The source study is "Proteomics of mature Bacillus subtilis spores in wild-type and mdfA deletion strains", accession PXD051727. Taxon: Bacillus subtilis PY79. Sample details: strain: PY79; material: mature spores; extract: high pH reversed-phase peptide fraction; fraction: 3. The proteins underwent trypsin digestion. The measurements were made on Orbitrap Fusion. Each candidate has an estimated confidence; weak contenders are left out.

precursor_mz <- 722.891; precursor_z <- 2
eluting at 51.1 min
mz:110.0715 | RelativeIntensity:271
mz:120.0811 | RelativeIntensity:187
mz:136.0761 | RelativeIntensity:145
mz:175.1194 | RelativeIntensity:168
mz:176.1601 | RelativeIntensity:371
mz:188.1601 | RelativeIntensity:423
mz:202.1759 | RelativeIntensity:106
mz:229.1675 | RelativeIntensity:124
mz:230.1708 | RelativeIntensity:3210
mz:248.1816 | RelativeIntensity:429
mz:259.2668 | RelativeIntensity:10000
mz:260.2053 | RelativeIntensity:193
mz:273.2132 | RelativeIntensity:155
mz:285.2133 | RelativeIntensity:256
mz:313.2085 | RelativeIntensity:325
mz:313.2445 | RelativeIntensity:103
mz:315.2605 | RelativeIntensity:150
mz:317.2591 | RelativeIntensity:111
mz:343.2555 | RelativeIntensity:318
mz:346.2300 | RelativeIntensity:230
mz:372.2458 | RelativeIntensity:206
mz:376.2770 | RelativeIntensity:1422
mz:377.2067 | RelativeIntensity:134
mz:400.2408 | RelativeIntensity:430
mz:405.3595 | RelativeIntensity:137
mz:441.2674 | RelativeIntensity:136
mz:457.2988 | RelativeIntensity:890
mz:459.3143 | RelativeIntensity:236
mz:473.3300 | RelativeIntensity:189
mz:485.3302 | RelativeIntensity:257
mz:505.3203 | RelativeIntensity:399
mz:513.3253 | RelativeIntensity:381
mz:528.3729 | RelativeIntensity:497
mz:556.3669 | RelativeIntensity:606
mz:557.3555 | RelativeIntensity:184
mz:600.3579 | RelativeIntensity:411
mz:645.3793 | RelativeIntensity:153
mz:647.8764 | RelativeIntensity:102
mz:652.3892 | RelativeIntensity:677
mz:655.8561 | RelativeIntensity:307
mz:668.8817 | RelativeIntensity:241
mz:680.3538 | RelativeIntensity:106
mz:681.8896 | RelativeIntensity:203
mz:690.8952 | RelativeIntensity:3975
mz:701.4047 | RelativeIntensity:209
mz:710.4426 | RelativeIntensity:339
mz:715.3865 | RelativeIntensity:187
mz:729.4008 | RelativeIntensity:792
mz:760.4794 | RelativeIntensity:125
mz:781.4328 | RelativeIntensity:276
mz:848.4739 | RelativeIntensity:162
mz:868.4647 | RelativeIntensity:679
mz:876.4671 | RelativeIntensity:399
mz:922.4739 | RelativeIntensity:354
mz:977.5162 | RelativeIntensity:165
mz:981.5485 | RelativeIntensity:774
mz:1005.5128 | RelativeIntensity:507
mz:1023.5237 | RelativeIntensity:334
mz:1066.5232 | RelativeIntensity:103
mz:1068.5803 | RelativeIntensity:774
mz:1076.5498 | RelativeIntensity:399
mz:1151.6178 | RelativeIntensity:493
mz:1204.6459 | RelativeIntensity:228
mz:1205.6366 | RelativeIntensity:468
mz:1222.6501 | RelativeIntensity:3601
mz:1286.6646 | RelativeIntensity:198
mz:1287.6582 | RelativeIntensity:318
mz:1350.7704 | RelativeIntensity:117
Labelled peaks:
- immonium F, 120.0811
- cleaved tag, 230.1708
- y(1)+, 376.2770
- b(1)+, 377.2067
- b(2)-CH4SO+, 400.2408
- y(2)+, 505.3203
- b(3)-CH4SO+, 513.3253
- b(4)-CH4SO+, 600.3579
- y(3)+, 652.3892
- precursor-CH4SO++, 690.8952
- b(5)-CH4SO+, 729.4008
- y(4)+, 781.4328
- y(5)+, 868.4647
- b(6)-CH4SO+, 876.4671
- y(6)+, 981.5485
- b(7)-CH4SO+, 1005.5128
- y(7)+, 1068.5803
Putative IDs:
#1 [TMT6plex]-M[Oxidation]SLSEFEK[TMT6plex]: high
Formula: C58[13C]8H107N11[15N]2O20S | Calculated monoisotopic mass: 1443.7685 Da | Bond coverage: 7 of 7 | From protein: DNA topoisomerase 4 subunit A (parC, Q45066) | Protein positions: 718-725 | Taxon: Bacillus subtilis | Precursor neutral mass: 1443.767 Da | Order not fixed by the main ion series: none